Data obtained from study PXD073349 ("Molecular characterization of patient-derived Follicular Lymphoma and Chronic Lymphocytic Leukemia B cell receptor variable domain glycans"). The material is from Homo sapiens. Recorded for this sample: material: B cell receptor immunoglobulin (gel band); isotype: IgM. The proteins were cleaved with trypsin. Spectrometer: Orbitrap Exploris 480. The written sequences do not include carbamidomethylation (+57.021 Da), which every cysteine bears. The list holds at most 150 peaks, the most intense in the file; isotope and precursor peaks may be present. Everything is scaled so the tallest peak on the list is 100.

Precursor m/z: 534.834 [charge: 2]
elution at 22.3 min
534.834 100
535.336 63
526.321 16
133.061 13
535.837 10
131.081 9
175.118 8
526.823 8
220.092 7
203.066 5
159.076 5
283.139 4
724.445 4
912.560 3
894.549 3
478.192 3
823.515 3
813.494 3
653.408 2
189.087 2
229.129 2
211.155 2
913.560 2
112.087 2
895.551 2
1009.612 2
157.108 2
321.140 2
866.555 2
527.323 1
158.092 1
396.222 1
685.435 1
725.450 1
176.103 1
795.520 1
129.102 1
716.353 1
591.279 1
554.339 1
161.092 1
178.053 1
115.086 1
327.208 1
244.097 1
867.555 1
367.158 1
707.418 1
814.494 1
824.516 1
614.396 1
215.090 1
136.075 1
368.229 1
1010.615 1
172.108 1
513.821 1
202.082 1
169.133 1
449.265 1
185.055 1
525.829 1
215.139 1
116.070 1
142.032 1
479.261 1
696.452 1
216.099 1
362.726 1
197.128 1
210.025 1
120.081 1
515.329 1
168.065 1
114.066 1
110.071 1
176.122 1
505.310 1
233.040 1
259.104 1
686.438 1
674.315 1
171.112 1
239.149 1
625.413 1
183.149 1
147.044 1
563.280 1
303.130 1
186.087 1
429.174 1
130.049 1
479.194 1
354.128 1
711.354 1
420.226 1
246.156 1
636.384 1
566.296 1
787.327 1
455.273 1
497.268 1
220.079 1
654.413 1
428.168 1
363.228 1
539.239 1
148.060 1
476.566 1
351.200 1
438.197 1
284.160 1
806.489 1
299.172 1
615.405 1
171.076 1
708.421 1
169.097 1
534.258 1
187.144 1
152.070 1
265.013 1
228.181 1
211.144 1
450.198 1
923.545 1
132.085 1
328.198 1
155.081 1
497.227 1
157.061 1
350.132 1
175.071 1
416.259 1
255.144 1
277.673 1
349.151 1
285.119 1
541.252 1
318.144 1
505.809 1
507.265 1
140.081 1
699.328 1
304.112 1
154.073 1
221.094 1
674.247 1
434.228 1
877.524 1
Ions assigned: 175.118 y1, 246.156 y2, 515.329 y5, 614.396 y6, 813.494 y9, 912.560 y10, 455.273 b5, 554.339 b6, 277.673 b6(2+), 724.445 b8, 362.726 b8(2+), 823.515 b9, 894.549 b10, 157.108 y1-H2O, 158.092 y1-NH3, 229.129 y2-NH3, 328.198 y3-NH3, 239.149 b2-NH3, 707.418 b8-NH3, 806.489 b9-NH3, 877.524 b10-NH3, 228.181 a2, 696.452 a8, 795.520 a9, 866.555 a10, 525.829 parent-H2O(2+), 526.321 parent-NH3(2+), 534.834 parent(2+), 299.172 internal VAAG, 112.087 R-NH3 immonium, 176.122 y1 iso1, 363.228 b8(2+) iso1, 526.823 parent-NH3(2+) iso1, 527.323 parent-NH3(2+) iso2, 535.336 parent(2+) iso1, 535.837 parent(2+) iso2, 615.405 y6 iso1, 708.421 b8-NH3 iso1, 725.450 b8 iso1, 814.494 y9 iso1, 824.516 b9 iso1, 867.555 a10 iso1, 895.551 b10 iso1, 913.560 y10 iso1
Proposed peptides:
1. RVAAGVAVVAR (probable)
Modified residues: none | Chemical formula: C46H85N17O12 | Monoisotopic mass: 1067.6564 Da | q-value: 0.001 | Protein match: Glutamate receptor ionotropic, NMDA 2D (GRIN2D, O15399) | Location: 319-329 | Species: Homo sapiens | Order taken from the database: A3-G5, A7-V8